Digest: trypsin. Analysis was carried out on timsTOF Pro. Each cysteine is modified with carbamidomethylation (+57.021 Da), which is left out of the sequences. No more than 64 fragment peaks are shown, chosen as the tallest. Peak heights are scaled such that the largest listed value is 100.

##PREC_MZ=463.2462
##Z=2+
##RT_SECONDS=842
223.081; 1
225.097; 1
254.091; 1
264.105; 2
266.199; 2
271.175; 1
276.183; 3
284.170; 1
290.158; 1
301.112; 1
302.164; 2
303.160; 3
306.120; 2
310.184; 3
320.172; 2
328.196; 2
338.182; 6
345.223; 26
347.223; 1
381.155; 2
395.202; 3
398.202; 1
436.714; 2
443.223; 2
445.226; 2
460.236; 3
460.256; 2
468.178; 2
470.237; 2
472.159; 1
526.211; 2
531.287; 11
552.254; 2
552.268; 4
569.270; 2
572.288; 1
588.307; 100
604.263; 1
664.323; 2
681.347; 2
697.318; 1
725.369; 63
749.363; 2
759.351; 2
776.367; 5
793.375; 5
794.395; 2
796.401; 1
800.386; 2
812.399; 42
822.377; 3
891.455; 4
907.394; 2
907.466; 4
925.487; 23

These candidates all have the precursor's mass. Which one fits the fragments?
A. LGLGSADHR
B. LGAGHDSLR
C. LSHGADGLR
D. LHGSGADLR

The answer is LSHGADGLR, option C.

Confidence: high, 99%
Fragment annotation: y3 345.223, y4 460.256, y5 531.287, y6 588.307, y7 725.369, y8 812.399, b3 338.182, b4 395.202, y2-NH3 271.175, y3-NH3 328.196, y4-NH3 443.223, y8-H2O 794.395, b3-H2O 320.172, a3 310.184, p 925.487, int SH 225.097, int GADG 301.112